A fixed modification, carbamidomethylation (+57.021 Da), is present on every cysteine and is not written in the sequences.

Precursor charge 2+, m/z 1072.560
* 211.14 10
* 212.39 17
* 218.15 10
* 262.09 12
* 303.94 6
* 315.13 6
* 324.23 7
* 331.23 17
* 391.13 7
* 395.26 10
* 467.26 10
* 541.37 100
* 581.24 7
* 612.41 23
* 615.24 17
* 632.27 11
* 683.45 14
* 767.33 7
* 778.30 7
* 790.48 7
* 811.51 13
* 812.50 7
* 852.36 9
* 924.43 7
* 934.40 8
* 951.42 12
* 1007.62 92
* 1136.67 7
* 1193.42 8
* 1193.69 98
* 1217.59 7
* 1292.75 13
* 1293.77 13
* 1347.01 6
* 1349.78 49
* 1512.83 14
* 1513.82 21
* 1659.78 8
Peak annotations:
218.15,y2 +AK
331.23,y3 +I
541.37,y5 +PI
612.41,y6 +A
683.45,y7 +A
811.51,y8 +Q
1007.62,y10 +PV
1136.67,y11 +E
1193.69,y12 +G
1292.75,y13 +V
1349.78,y14 +G
1512.83,y15 +Y
632.27,b6
852.36,b8 +YG
951.42,b9 +V
615.24,b6-NH3
934.40,b9-NH3
211.14,internal PI
262.09,internal NM(ox)
315.13,internal AEN
324.23,internal PII
391.13,internal ENM(ox)
467.26,internal PVQAA
1513.82,y15 isotope
Candidate sequences: {"VAAENM(ox)YGVGEPVQAAPIIAK": "99%"}
Share of listed intensity explained: 83% | Backbone bonds with an ion: 12 of 20 | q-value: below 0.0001 | Source protein: Titin (Ttn, A2ASS6) | Residues: 15646-15666 | Species: Mus musculus | Observed mass: 2143.105 Da | Order not fixed by the main ion series: V1-M6, P12-V13, P17-I18, A20-K21

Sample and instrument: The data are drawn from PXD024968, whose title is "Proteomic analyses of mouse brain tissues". Sample origin: Mus musculus. Digestion protease: trypsin. Fragment spectra were generated by HCD and measured on Q Exactive HF.